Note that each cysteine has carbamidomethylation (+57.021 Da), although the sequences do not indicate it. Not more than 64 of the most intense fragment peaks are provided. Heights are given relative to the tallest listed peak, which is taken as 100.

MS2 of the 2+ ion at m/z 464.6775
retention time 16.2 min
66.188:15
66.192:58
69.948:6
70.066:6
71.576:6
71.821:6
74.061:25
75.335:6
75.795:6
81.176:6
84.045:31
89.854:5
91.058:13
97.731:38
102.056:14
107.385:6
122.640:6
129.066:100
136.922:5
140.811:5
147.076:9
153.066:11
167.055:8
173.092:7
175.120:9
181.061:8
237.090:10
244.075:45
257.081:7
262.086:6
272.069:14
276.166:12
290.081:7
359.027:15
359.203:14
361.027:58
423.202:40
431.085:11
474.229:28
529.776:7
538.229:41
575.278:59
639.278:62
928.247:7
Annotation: y1 = 175.120; y2 = 276.166; y3 = 423.202; y4 = 538.229; y5 = 639.278; b2 = 290.081; y3-CH4SO = 359.203; y4-CH4SO = 474.229; y5-CH4SO = 575.278; b2-H2O = 272.069; a1 = 102.056; a2 = 262.086; immonium T = 74.061; immonium E-H2O = 84.045
Top candidate: ECTDM(ox)TR
Assignment confidence: 99%
Elemental formula: C33H57N11O16S2
Theoretical neutral mass: 927.3426 Da
Mass error: -2.3 ppm
Explained intensity: 42%
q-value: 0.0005
Species: Mus musculus
Observed mass: 927.340 Da
Order taken from the database: E1-C2

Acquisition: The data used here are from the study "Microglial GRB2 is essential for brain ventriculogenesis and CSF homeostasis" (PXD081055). organism=Mus musculus. Sample conditions: material: whole brain; genotype: microglia-specific Grb2 knockout (Cx3cr1-Cre Grb2 fl/fl); health: hydrocephalus. Proteolysis: trypsin. Instrument: Q Exactive Plus, HCD.